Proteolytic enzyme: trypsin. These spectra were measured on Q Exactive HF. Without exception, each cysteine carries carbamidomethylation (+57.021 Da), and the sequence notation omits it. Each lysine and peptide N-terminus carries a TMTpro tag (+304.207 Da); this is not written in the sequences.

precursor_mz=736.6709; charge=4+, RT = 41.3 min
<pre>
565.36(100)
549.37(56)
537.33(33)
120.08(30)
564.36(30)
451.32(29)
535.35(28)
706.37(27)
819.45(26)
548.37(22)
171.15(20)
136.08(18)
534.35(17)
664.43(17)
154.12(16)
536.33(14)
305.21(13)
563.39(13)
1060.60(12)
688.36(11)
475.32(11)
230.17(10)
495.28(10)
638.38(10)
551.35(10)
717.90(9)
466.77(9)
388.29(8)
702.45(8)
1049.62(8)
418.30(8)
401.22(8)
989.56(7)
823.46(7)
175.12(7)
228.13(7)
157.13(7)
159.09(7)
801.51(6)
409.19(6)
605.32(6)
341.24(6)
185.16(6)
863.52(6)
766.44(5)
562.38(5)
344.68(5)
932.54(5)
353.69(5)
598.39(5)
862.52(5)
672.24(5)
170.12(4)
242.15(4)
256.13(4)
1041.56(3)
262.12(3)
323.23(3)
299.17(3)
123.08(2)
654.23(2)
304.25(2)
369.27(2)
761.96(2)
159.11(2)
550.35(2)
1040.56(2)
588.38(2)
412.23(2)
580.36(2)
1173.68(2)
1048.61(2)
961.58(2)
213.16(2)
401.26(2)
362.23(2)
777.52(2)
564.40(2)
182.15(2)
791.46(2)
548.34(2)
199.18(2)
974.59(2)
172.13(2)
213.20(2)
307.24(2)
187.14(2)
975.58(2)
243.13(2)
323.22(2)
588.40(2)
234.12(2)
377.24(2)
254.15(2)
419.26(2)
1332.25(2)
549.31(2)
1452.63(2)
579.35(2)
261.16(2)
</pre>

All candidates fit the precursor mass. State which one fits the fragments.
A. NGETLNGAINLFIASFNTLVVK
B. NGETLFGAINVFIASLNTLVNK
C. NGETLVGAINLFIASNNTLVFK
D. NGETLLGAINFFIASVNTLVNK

D, which is NGETLLGAINFFIASVNTLVNK.

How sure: strong, 90%
Peaks accounted for: imm. F 120.08; int(LGA) 242.15; int(AIN) 299.17; tag ion 305.21; int(NFF) 409.19; b1 419.26; y1 451.32; y7-H2O 2+ 537.33; y2-NH3 548.34; y2 565.36; b3 605.32; y3 664.43; b4-H2O 688.36; b4 706.37; y4 777.52; a5 791.46; b5 819.45; b6 932.54; y6-H2O 974.59; y6-NH3 975.58; b7 989.56; b8 1060.60; b9 1173.68
Further peaks fit a co-eluting peptide: GLYQGFSVSVQGIIIYR (3+, m/z 735.42): y1 175.12; b2 475.32; b3 638.38; b4 766.44; b5 823.46; y7 862.52; y8 961.58; y9 1048.61